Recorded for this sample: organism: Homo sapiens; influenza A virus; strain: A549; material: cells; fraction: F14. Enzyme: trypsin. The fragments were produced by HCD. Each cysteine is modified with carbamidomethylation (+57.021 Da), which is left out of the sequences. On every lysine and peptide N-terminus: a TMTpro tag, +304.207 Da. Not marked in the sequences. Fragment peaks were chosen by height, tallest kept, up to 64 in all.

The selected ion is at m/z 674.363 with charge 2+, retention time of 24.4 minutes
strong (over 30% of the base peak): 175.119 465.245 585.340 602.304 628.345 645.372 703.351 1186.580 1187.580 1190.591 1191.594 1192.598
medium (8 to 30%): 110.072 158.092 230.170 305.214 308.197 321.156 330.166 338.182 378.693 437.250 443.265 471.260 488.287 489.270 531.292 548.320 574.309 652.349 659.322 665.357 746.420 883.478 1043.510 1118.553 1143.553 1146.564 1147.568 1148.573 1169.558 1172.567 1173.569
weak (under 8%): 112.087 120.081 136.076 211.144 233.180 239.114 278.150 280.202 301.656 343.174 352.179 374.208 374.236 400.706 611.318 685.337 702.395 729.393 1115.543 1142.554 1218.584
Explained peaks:
645.372	y5
628.345	y5-NH3
175.119	y1
703.351	b3
465.245	b1
602.304	b2
883.478	y7
746.420	y6
308.197	PPL internal
574.309	a2
471.260	PPLY internal
437.250	a1
531.292	y4-NH3
305.214	whole tag
548.320	y4
665.357	parent-H2O^2
110.072	immonium H
338.182	y2
158.092	y1-NH3
321.156	y2-NH3
112.087	immonium R-NH3
685.337	b3-H2O
136.076	immonium Y
374.208	PLY internal
729.393	y6-NH3
400.706	b4^2
Shortlist:
  CHTPPLYR: 99%
PTMs: only the fixed ones
Formula: C54[13C]7H95N15[15N]2O15S
Bond coverage: 6 of 7
Protein: Large ribosomal subunit protein eL20 (RPL18A, Q02543)
Position in protein: 22-29
Protein's organism: Homo sapiens
Residues the ladder does not order: P5-L6